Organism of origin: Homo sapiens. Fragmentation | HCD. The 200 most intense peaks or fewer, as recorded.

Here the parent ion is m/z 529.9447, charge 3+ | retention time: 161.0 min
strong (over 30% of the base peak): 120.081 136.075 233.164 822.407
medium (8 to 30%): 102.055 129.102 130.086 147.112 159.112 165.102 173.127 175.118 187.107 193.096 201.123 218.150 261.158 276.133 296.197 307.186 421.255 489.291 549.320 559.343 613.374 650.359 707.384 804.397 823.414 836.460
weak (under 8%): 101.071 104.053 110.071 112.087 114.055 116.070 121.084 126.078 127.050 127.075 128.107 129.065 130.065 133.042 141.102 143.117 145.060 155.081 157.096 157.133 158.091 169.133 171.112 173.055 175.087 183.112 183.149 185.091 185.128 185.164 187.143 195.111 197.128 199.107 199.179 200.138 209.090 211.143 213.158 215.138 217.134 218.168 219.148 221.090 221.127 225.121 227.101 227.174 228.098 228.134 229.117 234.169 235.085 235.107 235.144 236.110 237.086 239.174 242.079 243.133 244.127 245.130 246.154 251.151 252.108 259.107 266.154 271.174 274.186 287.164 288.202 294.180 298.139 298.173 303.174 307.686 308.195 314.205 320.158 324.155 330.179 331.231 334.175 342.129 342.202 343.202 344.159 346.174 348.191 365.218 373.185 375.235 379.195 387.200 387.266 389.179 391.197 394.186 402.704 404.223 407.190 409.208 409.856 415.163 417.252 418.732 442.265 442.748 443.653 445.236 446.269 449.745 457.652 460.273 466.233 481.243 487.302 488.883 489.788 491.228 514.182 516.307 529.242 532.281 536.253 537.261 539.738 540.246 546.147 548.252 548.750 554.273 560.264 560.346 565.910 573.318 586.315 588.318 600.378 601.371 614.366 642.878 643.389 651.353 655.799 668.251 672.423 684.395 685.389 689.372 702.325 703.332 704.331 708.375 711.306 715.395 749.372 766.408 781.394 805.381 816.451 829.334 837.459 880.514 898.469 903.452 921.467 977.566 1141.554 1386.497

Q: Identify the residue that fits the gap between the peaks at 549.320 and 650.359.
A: A residue mass of 101.048, that of threonine (T), matches the observed gap of 101.039.

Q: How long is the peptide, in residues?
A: Residue count: 14.

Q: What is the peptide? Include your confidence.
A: FISVGYVDGTQFVR - 99%

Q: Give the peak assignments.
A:
120.081 immonium F
822.407 y_7
233.164 a_2
136.075 immonium Y
175.118 y_1
421.255 y_3
129.102 int VG-CO
159.112 int SV-CO
707.384 y_6
804.397 y_7-H2O
187.107 int SV
276.133 int QF
823.414 y_7 isotope
549.320 y_4
201.123 int IS
650.359 y_5
261.158 b_2
193.096 int GY-CO
173.127 int IS-CO
101.071 immonium Q
903.452 y_8-H2O
121.084 immonium F isotope
921.467 y_8
244.127 int SVG
330.179 b_3-H2O
805.381 y_7-NH3
274.186 y_2
221.090 int GY
320.158 int VGY
407.190 int SVGY
689.372 y_6-H2O
157.096 int VG
532.281 y_4-NH3
348.191 b_3
158.091 y_1-NH3
402.704 y_7-H2O 2+
1141.554 y_10
404.223 y_3-NH3
183.112 int IS-H2O
234.169 a_2 isotope
245.130 int SVG isotope
766.408 b_7
112.087 immonium R-NH3
145.060 int DG-CO
173.055 int DG

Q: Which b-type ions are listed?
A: b2, b3 and b7.